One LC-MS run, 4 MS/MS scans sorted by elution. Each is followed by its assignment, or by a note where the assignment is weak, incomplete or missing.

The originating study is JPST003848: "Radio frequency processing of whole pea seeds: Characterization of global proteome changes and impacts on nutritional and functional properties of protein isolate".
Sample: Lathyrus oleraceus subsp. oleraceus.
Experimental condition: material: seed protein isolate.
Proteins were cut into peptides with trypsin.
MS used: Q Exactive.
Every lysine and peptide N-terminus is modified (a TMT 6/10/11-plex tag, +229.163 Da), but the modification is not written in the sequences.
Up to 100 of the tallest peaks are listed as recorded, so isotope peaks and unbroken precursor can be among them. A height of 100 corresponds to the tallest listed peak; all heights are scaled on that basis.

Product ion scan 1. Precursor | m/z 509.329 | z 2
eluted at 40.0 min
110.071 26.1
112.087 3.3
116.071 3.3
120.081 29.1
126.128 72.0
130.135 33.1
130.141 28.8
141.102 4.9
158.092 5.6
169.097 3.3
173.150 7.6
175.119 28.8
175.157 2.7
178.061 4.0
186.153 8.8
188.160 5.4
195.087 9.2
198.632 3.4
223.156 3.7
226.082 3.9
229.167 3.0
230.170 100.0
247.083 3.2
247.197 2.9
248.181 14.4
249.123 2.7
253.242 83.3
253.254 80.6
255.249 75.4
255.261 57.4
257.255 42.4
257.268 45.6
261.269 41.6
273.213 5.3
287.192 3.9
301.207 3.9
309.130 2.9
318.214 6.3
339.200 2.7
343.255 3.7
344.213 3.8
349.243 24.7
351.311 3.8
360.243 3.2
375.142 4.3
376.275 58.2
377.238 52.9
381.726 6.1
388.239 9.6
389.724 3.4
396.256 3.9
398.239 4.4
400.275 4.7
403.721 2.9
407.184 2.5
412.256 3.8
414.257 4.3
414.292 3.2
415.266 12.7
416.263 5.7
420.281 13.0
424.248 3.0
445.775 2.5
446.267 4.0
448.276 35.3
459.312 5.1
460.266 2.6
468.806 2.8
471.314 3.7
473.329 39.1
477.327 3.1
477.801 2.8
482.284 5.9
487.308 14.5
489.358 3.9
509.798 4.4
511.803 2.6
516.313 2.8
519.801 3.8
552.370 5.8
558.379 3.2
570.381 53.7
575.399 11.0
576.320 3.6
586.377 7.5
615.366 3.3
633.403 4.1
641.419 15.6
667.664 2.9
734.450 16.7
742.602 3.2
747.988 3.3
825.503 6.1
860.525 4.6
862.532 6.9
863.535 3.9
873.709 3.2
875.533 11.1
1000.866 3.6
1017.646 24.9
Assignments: -
Matches: no reliable match

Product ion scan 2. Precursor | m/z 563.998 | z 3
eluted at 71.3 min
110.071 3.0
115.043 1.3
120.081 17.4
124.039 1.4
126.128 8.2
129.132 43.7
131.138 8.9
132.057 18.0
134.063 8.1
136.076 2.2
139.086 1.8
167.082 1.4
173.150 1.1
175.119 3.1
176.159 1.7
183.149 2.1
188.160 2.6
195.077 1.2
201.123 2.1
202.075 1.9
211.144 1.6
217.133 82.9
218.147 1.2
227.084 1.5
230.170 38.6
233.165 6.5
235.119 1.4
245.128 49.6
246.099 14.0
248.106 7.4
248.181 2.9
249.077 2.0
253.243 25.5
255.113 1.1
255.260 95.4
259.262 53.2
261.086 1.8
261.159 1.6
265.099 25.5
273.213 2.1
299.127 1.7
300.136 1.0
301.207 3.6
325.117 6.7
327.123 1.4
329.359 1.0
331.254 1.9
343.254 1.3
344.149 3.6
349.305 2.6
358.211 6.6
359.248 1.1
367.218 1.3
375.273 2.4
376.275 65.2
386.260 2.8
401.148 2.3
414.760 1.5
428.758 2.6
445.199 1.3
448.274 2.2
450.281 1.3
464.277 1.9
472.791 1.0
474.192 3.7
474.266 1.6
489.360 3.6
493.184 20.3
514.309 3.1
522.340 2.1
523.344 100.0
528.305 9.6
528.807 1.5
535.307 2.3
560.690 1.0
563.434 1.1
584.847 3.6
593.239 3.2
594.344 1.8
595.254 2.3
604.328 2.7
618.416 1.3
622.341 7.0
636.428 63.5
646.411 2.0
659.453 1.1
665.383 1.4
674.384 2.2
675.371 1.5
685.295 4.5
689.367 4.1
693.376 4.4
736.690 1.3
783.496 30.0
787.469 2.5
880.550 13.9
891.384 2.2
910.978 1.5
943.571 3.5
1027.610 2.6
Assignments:
| m/z | ion |
|---|---|
| 175.119 | y1 +R |
| 474.266 | y4 +AVE |
| 674.384 | y6 +SL |
| 787.469 | y7 +I |
| 301.207 | b1 +A |
| 448.274 | b2 +F |
| 535.307 | b3 +S |
| 622.341 | b4 +S |
| 693.376 | b5 +A |
| 604.328 | b4-H2O |
| 675.371 | b5-H2O |
| 273.213 | a1 |
| 594.344 | a4 |
| 665.383 | a5 |
| 120.081 | immonium F |
| 230.170 | cleaved tag |
| 126.128 | tag reporter |
| 129.132 | tag reporter |
| 131.138 | tag reporter |
Matches:
1. AFSSAPIISLAVER (confidence 0.65)
2. another sequence or form (confidence 0.35)

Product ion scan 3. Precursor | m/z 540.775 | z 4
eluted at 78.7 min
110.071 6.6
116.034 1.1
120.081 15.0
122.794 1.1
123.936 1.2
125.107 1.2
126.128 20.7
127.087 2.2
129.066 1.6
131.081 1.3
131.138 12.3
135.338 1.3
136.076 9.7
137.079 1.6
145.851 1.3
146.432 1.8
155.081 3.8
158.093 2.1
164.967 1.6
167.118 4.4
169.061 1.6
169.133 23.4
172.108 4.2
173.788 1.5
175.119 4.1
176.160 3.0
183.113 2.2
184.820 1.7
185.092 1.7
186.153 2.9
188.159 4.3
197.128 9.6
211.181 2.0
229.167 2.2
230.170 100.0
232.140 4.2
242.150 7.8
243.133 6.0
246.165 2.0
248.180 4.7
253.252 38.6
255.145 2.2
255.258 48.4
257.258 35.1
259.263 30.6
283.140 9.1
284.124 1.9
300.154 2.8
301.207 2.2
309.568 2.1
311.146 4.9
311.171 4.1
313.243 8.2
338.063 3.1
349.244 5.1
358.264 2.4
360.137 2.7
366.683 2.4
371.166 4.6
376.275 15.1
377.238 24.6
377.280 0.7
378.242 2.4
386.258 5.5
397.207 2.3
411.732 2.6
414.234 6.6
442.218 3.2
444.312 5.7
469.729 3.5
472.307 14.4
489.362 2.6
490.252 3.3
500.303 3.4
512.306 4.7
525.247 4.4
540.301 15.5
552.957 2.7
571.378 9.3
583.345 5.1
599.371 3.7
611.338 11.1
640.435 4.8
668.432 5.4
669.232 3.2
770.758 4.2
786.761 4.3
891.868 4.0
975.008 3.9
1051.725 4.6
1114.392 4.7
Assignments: -
Matches: unknown

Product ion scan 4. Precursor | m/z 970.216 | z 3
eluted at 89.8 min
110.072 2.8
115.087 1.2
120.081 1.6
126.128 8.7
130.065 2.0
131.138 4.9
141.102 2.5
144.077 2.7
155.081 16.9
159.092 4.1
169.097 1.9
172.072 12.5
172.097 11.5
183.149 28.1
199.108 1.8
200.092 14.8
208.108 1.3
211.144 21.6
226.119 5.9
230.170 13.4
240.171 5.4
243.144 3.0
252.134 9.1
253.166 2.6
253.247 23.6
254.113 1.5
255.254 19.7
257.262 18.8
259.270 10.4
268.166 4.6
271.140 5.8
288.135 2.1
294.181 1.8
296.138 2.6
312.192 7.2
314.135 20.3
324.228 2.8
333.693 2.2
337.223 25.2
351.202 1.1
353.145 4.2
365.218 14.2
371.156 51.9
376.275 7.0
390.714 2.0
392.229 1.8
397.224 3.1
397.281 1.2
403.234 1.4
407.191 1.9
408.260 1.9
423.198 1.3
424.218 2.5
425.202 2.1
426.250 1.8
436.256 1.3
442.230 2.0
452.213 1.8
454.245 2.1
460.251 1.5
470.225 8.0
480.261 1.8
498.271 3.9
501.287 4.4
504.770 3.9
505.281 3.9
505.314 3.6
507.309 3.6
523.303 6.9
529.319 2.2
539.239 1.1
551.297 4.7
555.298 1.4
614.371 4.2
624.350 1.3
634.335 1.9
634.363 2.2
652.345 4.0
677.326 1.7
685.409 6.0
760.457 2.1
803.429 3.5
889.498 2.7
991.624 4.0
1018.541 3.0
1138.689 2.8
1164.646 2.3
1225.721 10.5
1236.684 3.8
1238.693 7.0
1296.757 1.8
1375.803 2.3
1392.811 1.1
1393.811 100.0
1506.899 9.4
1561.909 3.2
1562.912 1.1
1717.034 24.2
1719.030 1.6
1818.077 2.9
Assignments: -
Matches: none found